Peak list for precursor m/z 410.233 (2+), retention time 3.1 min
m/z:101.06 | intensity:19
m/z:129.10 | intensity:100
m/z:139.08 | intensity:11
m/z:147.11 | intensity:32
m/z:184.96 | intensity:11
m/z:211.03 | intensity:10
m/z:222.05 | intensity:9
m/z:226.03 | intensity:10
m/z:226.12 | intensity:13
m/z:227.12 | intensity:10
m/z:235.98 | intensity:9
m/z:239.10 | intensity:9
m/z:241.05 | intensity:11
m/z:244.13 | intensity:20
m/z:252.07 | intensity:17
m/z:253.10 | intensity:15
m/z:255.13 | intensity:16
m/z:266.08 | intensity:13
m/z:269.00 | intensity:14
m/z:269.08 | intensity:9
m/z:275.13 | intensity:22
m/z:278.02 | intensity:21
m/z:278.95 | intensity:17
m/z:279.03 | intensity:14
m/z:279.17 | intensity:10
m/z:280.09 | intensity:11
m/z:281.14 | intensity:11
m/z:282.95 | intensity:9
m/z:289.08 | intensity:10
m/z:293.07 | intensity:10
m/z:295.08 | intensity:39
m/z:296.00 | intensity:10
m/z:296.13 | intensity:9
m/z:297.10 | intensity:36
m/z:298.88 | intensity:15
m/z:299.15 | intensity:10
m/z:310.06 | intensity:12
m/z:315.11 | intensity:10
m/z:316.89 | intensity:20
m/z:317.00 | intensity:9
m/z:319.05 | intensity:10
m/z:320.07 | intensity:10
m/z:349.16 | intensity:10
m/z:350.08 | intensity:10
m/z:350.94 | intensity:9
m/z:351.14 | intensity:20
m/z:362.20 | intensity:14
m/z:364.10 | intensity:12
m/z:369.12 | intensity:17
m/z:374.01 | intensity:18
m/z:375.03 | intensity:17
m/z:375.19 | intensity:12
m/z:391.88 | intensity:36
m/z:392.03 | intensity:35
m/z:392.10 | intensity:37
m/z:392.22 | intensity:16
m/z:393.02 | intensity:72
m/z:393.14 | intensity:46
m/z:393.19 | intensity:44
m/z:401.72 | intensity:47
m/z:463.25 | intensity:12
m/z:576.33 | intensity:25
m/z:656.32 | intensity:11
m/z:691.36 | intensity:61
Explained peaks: y1-H2O (129.10); y1 (147.11); b2-H2O (226.12); b2 (244.13); y3 (362.20); precursor-NH3++ (401.72); y4 (463.25); y5 (576.33); b6-NH3 (656.32); y6 (691.36)
What it could be: {"KDLTTNK": "98%"}
Modified residues: none | Calculated monoisotopic mass: 818.4498 Da | Backbone bonds with an ion: 5 of 6 | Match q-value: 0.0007 | Protein match: Heat shock 70 kDa protein cognate 4 (Hsc70-4, P11147) | Position in protein: 251-257 | Protein's organism: Drosophila melanogaster | Observed mass: 818.451 Da | Residues whose order the peaks leave open: T5-N6

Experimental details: The biological source of the sample is Drosophila melanogaster. Sample details: material: cells. The protease here was trypsin. Instrument = Q Exactive HF; fragmentation = HCD.